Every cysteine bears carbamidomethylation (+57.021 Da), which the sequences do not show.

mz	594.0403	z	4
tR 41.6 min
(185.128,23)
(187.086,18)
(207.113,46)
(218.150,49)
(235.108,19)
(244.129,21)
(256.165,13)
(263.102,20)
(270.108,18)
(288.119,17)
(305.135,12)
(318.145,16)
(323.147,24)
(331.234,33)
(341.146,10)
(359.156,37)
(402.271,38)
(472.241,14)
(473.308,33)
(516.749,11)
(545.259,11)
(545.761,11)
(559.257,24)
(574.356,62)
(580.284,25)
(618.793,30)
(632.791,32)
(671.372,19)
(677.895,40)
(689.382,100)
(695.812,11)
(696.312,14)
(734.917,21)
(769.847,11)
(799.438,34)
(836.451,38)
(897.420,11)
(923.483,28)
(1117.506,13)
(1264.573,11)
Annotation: 218.150 y2+; 331.234 y3+; 402.271 y4+; 473.308 y5+; 574.356 y6+; 689.382 y7+; 836.451 y8+; 923.483 y9+; 323.147 b3+; 580.284 b5+; 897.420 b8+; 1117.506 b10+; 559.257 b10++; 1264.573 b11+; 632.791 b11++; 671.372 y7-H2O+; 305.135 b3-H2O+; 185.128 internal AL; 207.113 internal SF-CO; 235.108 internal SF; 244.129 internal TAA; 256.165 internal AAL; 263.102 internal FD; 270.108 internal DTA-H2O; 288.119 internal DTA; 318.145 internal PGY; 359.156 internal DTAA
Putative peptide: NAHKEPGYYGFWSFDTAALAK
ID confidence: very high, 99%
Molecular formula: C112H153N27O31 | Theoretical neutral mass: 2372.1226 Da | Intensity explained: 77% | Observed mass: 2372.132 Da | Order not fixed by the main ion series: N1-H3, K4-E5, P6-Y8, Y9-G10, A20-K21

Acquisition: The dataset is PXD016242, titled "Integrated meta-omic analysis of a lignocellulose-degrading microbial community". Sample details: organism: SEM1b microbial consortium (Ruminiclostridium thermocellum, Coprothermobacter proteolyticus, Methanothermobacter thermautotrophicus and others); material: cells from culture; medium: spruce cellulose medium; time: 23 h. Cleavage enzyme: trypsin. Spectra were acquired by HCD fragmentation; the instrument was Q Exactive.